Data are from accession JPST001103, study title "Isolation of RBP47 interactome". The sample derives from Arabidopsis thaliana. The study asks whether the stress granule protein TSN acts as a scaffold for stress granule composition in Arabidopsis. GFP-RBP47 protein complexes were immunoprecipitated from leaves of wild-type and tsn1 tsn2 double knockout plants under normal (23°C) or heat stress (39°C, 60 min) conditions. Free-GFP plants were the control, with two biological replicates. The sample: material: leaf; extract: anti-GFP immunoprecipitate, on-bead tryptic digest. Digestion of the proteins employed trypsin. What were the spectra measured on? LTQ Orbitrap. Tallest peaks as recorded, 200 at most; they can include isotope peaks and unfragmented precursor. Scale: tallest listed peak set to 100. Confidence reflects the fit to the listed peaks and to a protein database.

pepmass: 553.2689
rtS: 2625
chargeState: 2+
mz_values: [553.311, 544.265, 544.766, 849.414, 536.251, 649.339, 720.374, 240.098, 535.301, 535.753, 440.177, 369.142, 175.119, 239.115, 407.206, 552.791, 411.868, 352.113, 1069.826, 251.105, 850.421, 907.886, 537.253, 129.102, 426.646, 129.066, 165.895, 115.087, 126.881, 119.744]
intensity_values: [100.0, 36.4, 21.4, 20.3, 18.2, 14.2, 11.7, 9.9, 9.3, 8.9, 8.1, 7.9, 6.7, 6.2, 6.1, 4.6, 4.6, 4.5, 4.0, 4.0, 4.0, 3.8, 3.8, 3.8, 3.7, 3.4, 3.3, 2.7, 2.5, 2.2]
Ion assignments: 175.119 [y1]; 407.206 [y3]; 536.251 [y4]; 649.339 [y5]; 720.374 [y6]; 849.414 [y7]; 239.115 [b2-18]; 240.098 [b2-17]; 369.142 [b3-17]; 440.177 [b4-17]; 544.265 [precursor-18^2+]; 537.253 [y4 M+1]; 544.766 [precursor-18^2+ M+1]; 850.421 [y7 M+1]
Best hit: QQEALETMR [99%]
Modified residues: none | Elemental formula: C44H76N14O17S | Calculated monoisotopic mass: 1104.5234 Da | Matched intensity: 51% | Bond coverage: 6 of 8 | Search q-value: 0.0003